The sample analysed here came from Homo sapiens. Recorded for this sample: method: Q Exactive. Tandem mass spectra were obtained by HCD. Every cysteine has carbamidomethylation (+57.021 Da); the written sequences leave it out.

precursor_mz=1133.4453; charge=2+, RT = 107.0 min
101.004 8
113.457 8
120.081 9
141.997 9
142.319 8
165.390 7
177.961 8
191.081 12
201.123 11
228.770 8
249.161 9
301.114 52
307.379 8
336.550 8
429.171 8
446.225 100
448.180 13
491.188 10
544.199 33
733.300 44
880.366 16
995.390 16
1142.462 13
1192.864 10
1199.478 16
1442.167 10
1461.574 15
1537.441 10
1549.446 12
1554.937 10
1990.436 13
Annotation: 446.225 (y4); 733.300 (y7 +GDD); 880.366 (y8 +F); 995.390 (y9 +D); 1142.462 (y10 +F); 1199.478 (y11 +G); 1461.574 (y13 +FD); 191.081 (b1 +[Carbamyl]-F); 491.188 (b5); 301.114 (int. AGGD); 120.081 (F immonium)
Best match: [Carbamyl]-FAGGDAGDAFDGFDFGDDPSDK, probability 90%
Modified residues: carbamylation on the N-terminus; Monoisotopic mass: 2264.8771 Da; Precursor error: -0.4 ppm; Matched intensity: 59%; Bonds covered: 9 of 21; Protein: Fibrinogen gamma chain (FGG, P02679); Organism: Homo sapiens